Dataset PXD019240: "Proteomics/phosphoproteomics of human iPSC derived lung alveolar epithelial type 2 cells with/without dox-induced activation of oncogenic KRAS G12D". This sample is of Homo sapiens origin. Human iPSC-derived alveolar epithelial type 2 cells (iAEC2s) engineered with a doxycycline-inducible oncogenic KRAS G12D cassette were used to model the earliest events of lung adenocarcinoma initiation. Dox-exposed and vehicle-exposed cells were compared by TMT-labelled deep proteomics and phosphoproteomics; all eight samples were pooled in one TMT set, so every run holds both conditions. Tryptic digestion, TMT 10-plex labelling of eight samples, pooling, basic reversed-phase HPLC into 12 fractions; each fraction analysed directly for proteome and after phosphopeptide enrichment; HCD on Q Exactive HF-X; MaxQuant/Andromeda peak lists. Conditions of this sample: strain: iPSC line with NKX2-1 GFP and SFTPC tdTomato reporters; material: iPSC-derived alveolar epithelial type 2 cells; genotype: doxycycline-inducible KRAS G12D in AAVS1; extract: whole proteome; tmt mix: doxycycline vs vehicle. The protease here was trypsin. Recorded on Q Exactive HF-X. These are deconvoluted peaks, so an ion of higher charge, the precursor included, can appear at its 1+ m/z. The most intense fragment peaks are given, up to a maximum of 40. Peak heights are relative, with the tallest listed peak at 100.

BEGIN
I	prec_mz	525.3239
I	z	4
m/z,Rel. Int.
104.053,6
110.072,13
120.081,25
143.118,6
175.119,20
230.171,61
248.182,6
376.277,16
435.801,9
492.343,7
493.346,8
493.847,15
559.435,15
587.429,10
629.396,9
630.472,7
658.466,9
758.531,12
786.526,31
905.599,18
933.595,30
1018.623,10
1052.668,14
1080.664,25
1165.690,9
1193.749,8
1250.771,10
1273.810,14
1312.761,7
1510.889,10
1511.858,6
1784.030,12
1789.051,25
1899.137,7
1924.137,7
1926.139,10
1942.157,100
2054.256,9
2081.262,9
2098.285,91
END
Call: [+229.1629]-K[+229.1629]AQFFLGTTNK[+229.1629]R [almost certain, 99%]
Modifications: a TMT 6/10/11-plex tag on the N-terminus, a TMT 6/10/11-plex tag on K1 and a TMT 6/10/11-plex tag on K11
Monoisotopic mass: 2097.2667 Da
Error: -0.1 ppm
Backbone bonds with an ion: 8 of 11
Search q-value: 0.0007
Protein match: Armadillo repeat-containing protein 1 (ARMC1, Q9NVT9)
Residues: 130-141
Taxon: Homo sapiens
Precursor neutral mass: 2097.266 Da
Stretches of unproven order: T8-K11
What each peak is: 120.081 is imm. F, 175.119 is y1, 230.171 is cleaved tag, 559.435 is a1, 587.429 is b1, 629.396 is y3-NH3, 630.472 is a2, 658.466 is b2, 758.531 is a3, 786.526 is b3, 905.599 is a4, 933.595 is b4, 1018.623 is y7, 1052.668 is a5, 1080.664 is b5, 1165.690 is y8, 1193.749 is b6, 1250.771 is b7, 1312.761 is y9, 1511.858 is y11, 2098.285 is p